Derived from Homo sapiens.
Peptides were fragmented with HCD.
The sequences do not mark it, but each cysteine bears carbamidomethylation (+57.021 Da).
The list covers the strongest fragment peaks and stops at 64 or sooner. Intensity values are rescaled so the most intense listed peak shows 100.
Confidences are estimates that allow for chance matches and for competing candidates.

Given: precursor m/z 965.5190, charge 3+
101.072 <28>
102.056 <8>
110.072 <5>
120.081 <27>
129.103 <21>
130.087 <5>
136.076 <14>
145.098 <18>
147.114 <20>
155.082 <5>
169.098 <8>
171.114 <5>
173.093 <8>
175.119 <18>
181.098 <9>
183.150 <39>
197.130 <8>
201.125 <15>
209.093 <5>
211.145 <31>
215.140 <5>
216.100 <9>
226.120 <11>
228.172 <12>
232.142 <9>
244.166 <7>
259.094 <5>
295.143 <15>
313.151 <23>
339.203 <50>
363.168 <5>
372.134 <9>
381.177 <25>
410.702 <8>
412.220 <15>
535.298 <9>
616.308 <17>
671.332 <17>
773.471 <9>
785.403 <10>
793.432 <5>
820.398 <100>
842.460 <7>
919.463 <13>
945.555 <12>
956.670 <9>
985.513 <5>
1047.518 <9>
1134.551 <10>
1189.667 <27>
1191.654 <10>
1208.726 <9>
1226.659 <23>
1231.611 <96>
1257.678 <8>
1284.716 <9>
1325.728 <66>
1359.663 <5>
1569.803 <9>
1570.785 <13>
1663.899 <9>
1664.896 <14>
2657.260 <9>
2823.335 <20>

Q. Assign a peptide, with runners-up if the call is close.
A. {"(-17.03)-QPATPLTVGHLQVPLQPSQVPQFSEGR": "99%"}

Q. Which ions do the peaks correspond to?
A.
- 101.072: immonium Q
- 102.056: immonium E
- 110.072: immonium H
- 120.081: immonium F
- 145.098: int AT-CO
- 155.082: int AT-H2O
- 169.098: int PA
- 173.093: int AT
- 175.119: y1
- 181.098: y3^2+
- 183.150: int PL-CO
- 197.130: int VP
- 201.125: int TV
- 209.093: b2
- 211.145: int PL
- 215.140: int LT
- 216.100: y4-NH3^2+
- 226.120: int QP
- 232.142: y2
- 295.143: int QPS-H2O
- 313.151: int QPS
- 339.203: int PLQ
- 363.168: b4-H2O
- 381.177: b4
- 410.702: y7^2+
- 412.220: int PSQV
- 616.308: y11^2+
- 671.332: y12-H2O^2+
- 785.403: y14^2+
- 820.398: y7
- 919.463: y8
- 985.513: b10
- 1047.518: y9
- 1134.551: y10
- 1226.659: b12
- 1231.611: y11
- 1257.678: y23^2+
- 1325.728: b13
- 1359.663: y12
- 1569.803: y14
- 1663.899: b16
- 1664.896: b16 isotope

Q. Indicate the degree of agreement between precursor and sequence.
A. Calc. m/z 965.5102, error +9.2 ppm.

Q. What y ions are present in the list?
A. y1, y2, y3, y7, y8, y9, y10, y11, y12, y14 and y23.

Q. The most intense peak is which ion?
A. mz=820.398; ion=y7; description=the last 7 residues (PQFSEGR), charge 1+

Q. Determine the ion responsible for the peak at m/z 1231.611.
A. At m/z 1231.611 the ion is y11, which denotes the last 11 residues (PSQVPQFSEGR), charge 1+.